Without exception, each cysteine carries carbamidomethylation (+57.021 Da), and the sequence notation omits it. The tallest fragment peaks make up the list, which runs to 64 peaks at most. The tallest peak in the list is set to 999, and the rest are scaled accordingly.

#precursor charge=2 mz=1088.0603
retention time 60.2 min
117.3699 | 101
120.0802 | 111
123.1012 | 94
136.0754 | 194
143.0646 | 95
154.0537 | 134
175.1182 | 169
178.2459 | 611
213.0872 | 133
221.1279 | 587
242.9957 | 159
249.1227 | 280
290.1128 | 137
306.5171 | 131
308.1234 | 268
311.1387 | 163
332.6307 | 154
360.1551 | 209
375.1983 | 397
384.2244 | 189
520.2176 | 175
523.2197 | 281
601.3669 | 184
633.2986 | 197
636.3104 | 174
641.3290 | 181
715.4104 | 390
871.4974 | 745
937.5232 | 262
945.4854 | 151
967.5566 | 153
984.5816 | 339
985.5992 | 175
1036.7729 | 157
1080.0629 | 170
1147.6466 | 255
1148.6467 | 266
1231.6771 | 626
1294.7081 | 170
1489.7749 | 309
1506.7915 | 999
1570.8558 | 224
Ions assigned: [(120.0802, "immonium F"), (136.0754, "immonium Y"), (213.0872, "internal PD"), (221.1279, "a(2)"), (249.1227, "b(2)"), (290.1128, "internal YGS-H2O"), (308.1234, "internal YGS"), (311.1387, "internal FY"), (360.1551, "internal PDF"), (375.1983, "y(4)"), (384.2244, "internal IGVN"), (523.2197, "internal PDFY"), (601.3669, "y(6)"), (715.4104, "y(7)"), (871.4974, "y(9)"), (967.5566, "y(10)-NH3"), (984.5816, "y(10)"), (1147.6466, "y(11)"), (1148.6467, "y(11) M+1"), (1294.7081, "y(12)"), (1489.7749, "y(14)-NH3"), (1506.7915, "y(14)")]
Assignment: TFYGSLPDFYIGVNLLNGGK (confidence 0.90)
Mods: none | Molecular formula: C103H151N23O29 | Theoretical neutral mass: 2174.1048 Da | Precursor mass error: +0.6 ppm | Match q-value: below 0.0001 | Observed mass: 2174.106 Da

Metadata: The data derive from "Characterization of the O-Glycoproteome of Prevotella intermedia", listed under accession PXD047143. Species sampled: Prevotella intermedia ATCC 25611 = DSM 20706. Experimental condition: strain: ATCC 25611. Protease for the digest: trypsin. Spectra were acquired on Orbitrap Fusion Lumos.